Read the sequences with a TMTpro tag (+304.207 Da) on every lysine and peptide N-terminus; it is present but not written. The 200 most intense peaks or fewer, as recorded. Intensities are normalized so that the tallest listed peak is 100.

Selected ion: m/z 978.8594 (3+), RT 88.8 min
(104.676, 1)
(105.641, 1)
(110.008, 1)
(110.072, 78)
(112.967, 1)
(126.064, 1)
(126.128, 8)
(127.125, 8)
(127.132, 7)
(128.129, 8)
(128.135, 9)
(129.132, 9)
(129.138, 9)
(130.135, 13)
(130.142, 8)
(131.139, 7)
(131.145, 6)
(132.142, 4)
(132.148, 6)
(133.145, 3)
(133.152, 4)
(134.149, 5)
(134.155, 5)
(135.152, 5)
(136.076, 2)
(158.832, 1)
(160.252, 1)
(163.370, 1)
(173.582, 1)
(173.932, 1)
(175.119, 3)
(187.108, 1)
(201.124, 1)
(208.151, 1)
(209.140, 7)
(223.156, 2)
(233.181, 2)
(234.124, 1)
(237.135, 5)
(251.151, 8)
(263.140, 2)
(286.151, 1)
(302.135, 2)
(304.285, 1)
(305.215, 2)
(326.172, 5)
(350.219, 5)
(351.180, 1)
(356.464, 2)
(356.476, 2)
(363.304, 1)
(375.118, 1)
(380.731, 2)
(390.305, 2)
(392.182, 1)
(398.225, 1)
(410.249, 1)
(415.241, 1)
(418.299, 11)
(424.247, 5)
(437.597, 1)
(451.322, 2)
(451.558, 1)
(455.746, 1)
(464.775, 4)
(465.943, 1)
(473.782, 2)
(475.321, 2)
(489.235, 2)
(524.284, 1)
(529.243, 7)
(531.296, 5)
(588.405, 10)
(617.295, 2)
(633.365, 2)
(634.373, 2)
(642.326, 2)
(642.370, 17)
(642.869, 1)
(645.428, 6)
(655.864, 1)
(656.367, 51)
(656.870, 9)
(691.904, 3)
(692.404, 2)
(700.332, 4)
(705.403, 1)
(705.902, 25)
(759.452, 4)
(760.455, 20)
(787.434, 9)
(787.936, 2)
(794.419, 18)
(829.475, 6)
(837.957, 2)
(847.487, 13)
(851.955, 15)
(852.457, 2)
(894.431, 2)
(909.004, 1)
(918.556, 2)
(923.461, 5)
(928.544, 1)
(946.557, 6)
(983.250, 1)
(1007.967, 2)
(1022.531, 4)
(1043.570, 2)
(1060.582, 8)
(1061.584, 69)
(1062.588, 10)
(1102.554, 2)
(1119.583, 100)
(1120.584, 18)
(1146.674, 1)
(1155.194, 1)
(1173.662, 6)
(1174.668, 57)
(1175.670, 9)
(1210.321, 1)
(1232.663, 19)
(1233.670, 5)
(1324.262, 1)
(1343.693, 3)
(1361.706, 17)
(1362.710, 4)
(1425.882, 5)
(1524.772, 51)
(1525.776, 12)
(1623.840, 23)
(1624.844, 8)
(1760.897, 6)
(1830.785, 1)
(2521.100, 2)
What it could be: {"LGLGDSVDLHVYEIPVEYQTVQR": 0.99}
Modifications: only the fixed ones; Elemental formula: C126[13C]7H209N31[15N]2O41; Cleavages seen: 18 of 22; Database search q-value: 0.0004; Precursor neutral mass: 2933.556 Da; Stretches of unproven order: Y18-Q22
Ion assignments: 110.072 imm. H, 126.128 reporter, 127.125 reporter, 127.132 reporter, 128.129 reporter, 128.135 reporter, 129.132 reporter, 129.138 reporter, 130.135 reporter, 130.142 reporter, 131.139 reporter, 131.145 reporter, 132.142 reporter, 132.148 reporter, 133.145 reporter, 133.152 reporter, 134.149 reporter, 134.155 reporter, 135.152 reporter, 136.076 imm. Y, 175.119 y1, 187.108 int. SV, 201.124 int. TV, 209.140 int. HV-CO, 223.156 int. LH-CO, 237.135 int. HV, 251.151 int. LH, 263.140 int. VY, 286.151 y2-NH3, 302.135 int. DSV, 305.215 tag ion, 326.172 int. PVE, 350.219 int. LHV, 390.305 a1, 392.182 int. VYE, 418.299 b1, 475.321 b2, 489.235 int. PVEY, 529.243 int. HVYE, 588.405 b3, 617.295 int. PVEYQ, 645.428 b4, 656.367 b10 2+, 656.870 b10 2+ M+1, 705.902 b11 2+, 760.455 b5, 787.434 b12 2+, 787.936 b12 2+ M+1, 794.419 y6, 829.475 b6-H2O, 847.487 b6, 851.955 b13 2+, 852.457 b13 2+ M+1, 918.556 a7, 923.461 y7, 928.544 b7-H2O, 946.557 b7, 1022.531 y8, 1043.570 b8-H2O, 1061.584 b8, 1062.588 b8 M+1, 1102.554 y9-NH3, 1119.583 y9, 1120.584 y9 M+1, 1146.674 a9, 1174.668 b9, 1175.670 b9 M+1, 1232.663 y10, 1233.670 y10 M+1, 1343.693 y11-H2O, 1361.706 y11, 1362.710 y11 M+1, 1524.772 y12, 1525.776 y12 M+1, 1623.840 y13, 1624.844 y13 M+1, 1760.897 y14

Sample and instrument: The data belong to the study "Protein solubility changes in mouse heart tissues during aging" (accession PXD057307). The sample under study is from Mus musculus. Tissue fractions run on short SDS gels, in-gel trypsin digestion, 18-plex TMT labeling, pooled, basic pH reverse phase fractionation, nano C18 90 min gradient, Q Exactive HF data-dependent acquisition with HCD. Enzymatic digestion was performed using trypsin. Spectra were recorded on Q Exactive HF using HCD fragmentation.